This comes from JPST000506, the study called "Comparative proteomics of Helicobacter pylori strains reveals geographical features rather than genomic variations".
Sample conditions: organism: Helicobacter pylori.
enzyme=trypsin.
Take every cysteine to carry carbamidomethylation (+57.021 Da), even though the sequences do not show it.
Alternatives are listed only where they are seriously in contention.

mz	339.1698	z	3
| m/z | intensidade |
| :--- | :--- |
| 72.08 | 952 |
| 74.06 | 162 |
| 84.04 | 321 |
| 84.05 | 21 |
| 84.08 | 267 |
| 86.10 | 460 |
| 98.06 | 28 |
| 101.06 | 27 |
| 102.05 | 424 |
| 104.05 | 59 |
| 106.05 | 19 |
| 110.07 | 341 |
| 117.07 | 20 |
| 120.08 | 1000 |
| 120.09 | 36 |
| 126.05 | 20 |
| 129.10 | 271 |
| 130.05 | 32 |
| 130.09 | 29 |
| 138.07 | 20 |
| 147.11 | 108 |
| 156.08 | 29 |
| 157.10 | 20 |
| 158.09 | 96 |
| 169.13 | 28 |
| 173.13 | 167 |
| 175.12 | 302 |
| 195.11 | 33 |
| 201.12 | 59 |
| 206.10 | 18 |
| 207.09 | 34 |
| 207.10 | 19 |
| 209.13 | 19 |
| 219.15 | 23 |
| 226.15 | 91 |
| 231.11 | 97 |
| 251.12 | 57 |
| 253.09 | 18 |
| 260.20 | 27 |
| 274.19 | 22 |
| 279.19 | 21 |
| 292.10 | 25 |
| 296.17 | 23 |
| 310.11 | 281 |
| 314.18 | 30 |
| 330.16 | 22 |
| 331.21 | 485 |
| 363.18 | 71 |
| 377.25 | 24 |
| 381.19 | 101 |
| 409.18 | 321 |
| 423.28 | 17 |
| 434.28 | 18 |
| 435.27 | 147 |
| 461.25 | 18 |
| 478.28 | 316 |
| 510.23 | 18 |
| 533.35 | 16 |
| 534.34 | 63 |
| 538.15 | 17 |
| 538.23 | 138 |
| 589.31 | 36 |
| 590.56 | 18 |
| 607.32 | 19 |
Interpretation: HN[+0.9840]GVEFGVR - 99%
Precursor mass error: -0.7 ppm
Explained intensity: 69%
Bond coverage: 7 of 8
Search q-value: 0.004
Residues the ladder does not order: H1-N2
Assignments: immonium V = 72.08, immonium E-H2O = 84.04, immonium E = 102.05, immonium H = 110.07, immonium F = 120.08, internal GV-CO = 129.10, internal GV = 157.10, y1-NH3 = 158.09, y1 = 175.12, b2 = 253.09, y2 = 274.19, b3-H2O = 292.10, b3 = 310.11, y3-NH3 = 314.18, y3 = 331.21, a4 = 381.19, b4 = 409.18, y4-NH3 = 461.25, y4 = 478.28, b5 = 538.23, y5-H2O = 589.31, y5 = 607.32